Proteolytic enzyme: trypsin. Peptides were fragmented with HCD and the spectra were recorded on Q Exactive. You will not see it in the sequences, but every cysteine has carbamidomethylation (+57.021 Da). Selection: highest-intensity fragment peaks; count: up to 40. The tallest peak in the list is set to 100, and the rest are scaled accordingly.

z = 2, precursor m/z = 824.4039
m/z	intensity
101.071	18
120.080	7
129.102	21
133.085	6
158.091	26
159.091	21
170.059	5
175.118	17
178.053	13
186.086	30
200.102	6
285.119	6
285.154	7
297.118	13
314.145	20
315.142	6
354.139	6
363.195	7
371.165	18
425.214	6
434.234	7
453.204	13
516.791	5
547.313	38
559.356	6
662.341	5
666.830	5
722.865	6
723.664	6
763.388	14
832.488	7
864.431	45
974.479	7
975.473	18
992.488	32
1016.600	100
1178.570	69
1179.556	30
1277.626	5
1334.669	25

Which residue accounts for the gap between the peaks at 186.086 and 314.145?
The spacing comes out at 128.059. That corresponds to glutamine (Q), residue mass 128.059.

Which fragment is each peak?
175.118 [y1]; 363.195 [y3]; 434.234 [y4]; 547.313 [y5]; 662.341 [y6]; 763.388 [y7]; 864.431 [y8]; 992.488 [y9]; 1178.570 [y10]; 1277.626 [y11]; 1334.669 [y12]; 186.086 [b2]; 314.145 [b3]; 371.165 [b4]; 974.479 [y9-H2O]; 975.473 [y9-NH3]; 722.865 [y13-H2O 2+]; 297.118 [b3-NH3]; 354.139 [b4-NH3]; 453.204 [b5-NH3]; 158.091 [a2]; 200.102 [AQ internal]; 285.154 [QGV internal]; 315.142 [WQ internal]; 101.071 [imm(Q)]; 159.091 [imm(W)]

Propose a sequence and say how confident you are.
{"NAQGVWQTTDIASTR": "very strong, 99%"}

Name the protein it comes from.
Lipoprotein (SCO5022, Q9KY80), residues 199 to 213.